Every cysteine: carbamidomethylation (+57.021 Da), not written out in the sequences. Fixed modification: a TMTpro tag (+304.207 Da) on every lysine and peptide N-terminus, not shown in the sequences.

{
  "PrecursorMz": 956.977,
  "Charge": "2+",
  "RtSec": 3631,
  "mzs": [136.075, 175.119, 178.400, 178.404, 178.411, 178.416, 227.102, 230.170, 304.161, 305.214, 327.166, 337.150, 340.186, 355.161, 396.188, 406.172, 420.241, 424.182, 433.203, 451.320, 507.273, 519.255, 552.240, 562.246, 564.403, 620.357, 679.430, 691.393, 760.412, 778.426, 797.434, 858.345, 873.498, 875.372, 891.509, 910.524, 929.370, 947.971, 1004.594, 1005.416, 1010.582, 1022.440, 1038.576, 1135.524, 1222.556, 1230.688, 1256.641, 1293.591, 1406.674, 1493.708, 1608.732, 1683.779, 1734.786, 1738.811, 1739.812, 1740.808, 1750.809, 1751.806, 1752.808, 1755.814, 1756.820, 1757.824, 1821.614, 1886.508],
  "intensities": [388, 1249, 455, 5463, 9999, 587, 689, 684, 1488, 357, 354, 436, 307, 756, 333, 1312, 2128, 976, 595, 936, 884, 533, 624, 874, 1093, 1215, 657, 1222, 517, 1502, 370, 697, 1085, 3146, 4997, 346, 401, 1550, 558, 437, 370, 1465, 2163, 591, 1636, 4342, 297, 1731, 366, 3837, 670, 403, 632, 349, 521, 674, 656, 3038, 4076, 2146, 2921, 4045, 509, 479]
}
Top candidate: DSLASLFPSEEEER (confidence 99%)
Modifications: only the fixed ones
Calculated monoisotopic mass: 1911.9386 Da
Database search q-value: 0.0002
Taxon: Homo sapiens
What each peak is:
y1	175.119
y2	304.161
intact tag	305.214
b1	420.241
y3	433.203
b2	507.273
y4	562.246
b3	620.357
b4	691.393
b5-H2O	760.412
b5	778.426
y7-NH3	858.345
b6-H2O	873.498
y7	875.372
b6	891.509
parent-H2O++	947.971
y8-NH3	1005.416
a7	1010.582
y8	1022.440
b7	1038.576
y9	1135.524
y10	1222.556
y11	1293.591
y12	1406.674
y13	1493.708

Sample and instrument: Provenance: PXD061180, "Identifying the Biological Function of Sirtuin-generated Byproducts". The origin of the sample is Homo sapiens. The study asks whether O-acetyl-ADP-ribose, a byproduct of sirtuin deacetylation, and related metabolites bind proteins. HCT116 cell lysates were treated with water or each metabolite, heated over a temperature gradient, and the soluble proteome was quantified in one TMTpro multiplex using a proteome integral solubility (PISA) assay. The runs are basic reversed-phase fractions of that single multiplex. Sample details: strain: HCT116; material: cell lysate; extract: soluble fraction after 48-58 °C heat gradient; multiplexed treatments: water control, O-acetyl-ADP-ribose, ADP-ribose, nicotinamide, NAD, AMP (1 mM each). The enzyme used for digestion was trypsin. Precursors were fragmented using HCD; instrument: Orbitrap Fusion Lumos.